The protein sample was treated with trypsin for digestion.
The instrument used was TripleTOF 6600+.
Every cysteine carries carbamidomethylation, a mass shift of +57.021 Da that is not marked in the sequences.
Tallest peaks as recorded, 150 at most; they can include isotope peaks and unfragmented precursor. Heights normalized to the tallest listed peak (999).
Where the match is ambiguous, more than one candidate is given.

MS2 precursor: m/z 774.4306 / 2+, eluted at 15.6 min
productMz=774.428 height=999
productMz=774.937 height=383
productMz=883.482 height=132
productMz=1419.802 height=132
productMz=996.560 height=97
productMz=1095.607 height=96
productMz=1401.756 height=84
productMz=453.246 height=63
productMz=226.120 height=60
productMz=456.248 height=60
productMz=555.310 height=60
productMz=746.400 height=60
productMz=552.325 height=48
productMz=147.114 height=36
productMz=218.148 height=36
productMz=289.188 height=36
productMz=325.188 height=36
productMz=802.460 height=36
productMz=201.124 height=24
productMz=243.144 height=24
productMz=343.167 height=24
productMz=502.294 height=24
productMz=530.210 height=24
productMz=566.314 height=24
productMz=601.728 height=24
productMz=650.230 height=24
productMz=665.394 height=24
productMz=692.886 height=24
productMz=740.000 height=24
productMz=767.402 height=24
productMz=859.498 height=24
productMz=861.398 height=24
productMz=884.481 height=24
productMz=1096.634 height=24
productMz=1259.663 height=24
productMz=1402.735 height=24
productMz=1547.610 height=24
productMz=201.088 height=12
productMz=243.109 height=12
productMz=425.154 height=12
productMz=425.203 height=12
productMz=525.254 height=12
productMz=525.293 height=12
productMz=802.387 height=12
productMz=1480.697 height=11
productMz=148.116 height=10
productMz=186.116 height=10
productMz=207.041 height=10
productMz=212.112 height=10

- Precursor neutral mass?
  1546.847 Da, the result of (m/z minus 1.00728) times 2.

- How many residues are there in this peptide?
  It contains 16 residues.

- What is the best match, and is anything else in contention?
  GAPQVVLHGSALEAAK (95%)

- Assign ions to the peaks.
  [(147.114, "y1"), (148.116, "y1+i"), (201.088, "int. EA"), (201.124, "y2-NH3"), (218.148, "y2"), (226.120, "b3"), (289.188, "y3"), (325.188, "int. PQV"), (453.246, "b5"), (552.325, "b6"), (665.394, "b7"), (746.400, "y8"), (774.428, "p²⁺"), (774.937, "p²⁺+i"), (802.460, "b8"), (859.498, "b9"), (883.482, "y9"), (884.481, "y9+i"), (996.560, "y10"), (1095.607, "y11"), (1259.663, "b13"), (1401.756, "b15"), (1419.802, "y14")]

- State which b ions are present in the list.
  b3, b5, b6, b7, b8, b9, b13 and b15.